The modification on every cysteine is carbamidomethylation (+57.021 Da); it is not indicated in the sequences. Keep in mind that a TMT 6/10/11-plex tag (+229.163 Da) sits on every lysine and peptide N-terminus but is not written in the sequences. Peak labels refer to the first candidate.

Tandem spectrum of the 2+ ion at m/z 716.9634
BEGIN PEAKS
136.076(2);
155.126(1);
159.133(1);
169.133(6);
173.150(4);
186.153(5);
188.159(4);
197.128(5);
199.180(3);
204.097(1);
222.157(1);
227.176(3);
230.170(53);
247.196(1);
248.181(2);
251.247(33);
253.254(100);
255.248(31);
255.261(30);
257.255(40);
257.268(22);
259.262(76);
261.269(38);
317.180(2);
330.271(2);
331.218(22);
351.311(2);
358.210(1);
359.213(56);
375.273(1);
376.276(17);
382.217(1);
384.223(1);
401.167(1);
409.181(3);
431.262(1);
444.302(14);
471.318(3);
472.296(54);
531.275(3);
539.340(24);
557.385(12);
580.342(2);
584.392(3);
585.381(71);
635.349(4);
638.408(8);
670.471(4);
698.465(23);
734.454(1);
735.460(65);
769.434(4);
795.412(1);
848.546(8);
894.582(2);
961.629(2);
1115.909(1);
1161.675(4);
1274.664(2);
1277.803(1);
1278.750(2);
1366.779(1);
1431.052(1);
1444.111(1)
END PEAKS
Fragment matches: b3 585.381, y4 735.460, b1 359.213, b2 472.296, whole tag 230.170, y2 539.340, b4 698.465, a1 331.218, y1 376.276, a2 444.302, a3 557.385, y3 638.408, y5 848.546, int(PV-CO) 169.133, int(PV) 197.128, a4 670.471, int(IL-CO) 199.180, int(IL) 227.176, imm(Y) 136.076, y6 961.629, b6 894.582
Assignment: EILIPVYK
Assignment confidence: secure, 99%
Formula: C64[13C]8H119N11[15N]2O16; Calculated mass: 1431.9107 Da; Precursor mass error: +1.1 ppm; Share of listed intensity explained: 51%; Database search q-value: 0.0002; Protein match: ATP-citrate synthase (MGAL_10B008351, A0A8B6DV70); Location: 533-540; Species: Mytilus galloprovincialis; Observed mass: 1431.912 Da; Order not shown by the fragments: none

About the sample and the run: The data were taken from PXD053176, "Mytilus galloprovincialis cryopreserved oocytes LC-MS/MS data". Taxon: Mytilus galloprovincialis. Sample details: material: oocytes; multiplexed conditions: seawater control, DMSO 1.5 M, ethylene glycol 1.5 M, each cryoprotectant with flash freezing or monitored slow freezing; fraction: 6. enzyme=trypsin. For these measurements the instrument was LTQ Orbitrap Elite.